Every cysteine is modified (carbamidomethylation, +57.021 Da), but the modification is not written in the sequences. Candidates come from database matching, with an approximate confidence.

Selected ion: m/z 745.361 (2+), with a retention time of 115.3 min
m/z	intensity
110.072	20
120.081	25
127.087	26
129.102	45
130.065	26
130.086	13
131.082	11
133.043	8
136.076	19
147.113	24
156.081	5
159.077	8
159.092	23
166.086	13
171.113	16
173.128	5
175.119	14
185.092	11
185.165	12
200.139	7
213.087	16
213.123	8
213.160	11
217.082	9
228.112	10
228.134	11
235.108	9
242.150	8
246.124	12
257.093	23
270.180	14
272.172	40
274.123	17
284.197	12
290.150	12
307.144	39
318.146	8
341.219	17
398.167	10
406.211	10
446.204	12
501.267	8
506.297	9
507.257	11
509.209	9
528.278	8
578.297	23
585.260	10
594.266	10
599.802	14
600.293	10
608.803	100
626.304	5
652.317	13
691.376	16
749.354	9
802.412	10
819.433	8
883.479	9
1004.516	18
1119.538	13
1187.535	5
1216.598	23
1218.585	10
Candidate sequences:
- WSPDGQQLATVCK (confidence 99%)
Modified residues: only the fixed ones; Chemical formula: C64H100N18O21S; Theoretical neutral mass: 1488.7031 Da; Share of listed intensity explained: 50%; Stretches of unproven order: G5-Q6
Peak annotations:
110.072	20	n/a
120.081	25	n/a
127.087	26	n/a
129.102	45	y_1-H2O
130.065	26	n/a
130.086	13	y_1-NH3
131.082	11	n/a
133.043	8	imm. C(cam)
136.076	19	n/a
147.113	24	y_1
156.081	5	n/a
159.077	8	n/a
159.092	23	imm. W
166.086	13	n/a
171.113	16	n/a
173.128	5	n/a
175.119	14	n/a
185.092	11	int(SP)
185.165	12	n/a
200.139	7	n/a
213.087	16	int(PD)
213.123	8	n/a
213.160	11	n/a
217.082	9	n/a
228.112	10	n/a
228.134	11	n/a
235.108	9	n/a
242.150	8	int(QL)
246.124	12	a_2
257.093	23	n/a
270.180	14	n/a
272.172	40	n/a
274.123	17	b_2
284.197	12	n/a
290.150	12	n/a
307.144	39	y_2
318.146	8	n/a
341.219	17	n/a
398.167	10	int(PDGQ)
406.211	10	y_3
446.204	12	n/a
501.267	8	n/a
506.297	9	n/a
507.257	11	y_4
509.209	9	n/a
528.278	8	n/a
578.297	23	y_5
585.260	10	n/a
594.266	10	n/a
599.802	14	y_11-H2O++
600.293	10	y_11-NH3++
608.803	100	y_11++
626.304	5	n/a
652.317	13	y_12++
691.376	16	y_6
749.354	9	n/a
802.412	10	y_7-NH3
819.433	8	y_7
883.479	9	n/a
1004.516	18	y_9
1119.538	13	y_10
1187.535	5	n/a
1216.598	23	y_11
1218.585	10	n/a

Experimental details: The sample was prepared from Homo sapiens. Sample conditions: material: peripheral blood mononuclear cell nuclear extract; treatment: none (nuclear proteome); extract: nuclear extract, FASP digest; method: label-free, UPS2 spike-in. Which fragmentation method? HCD.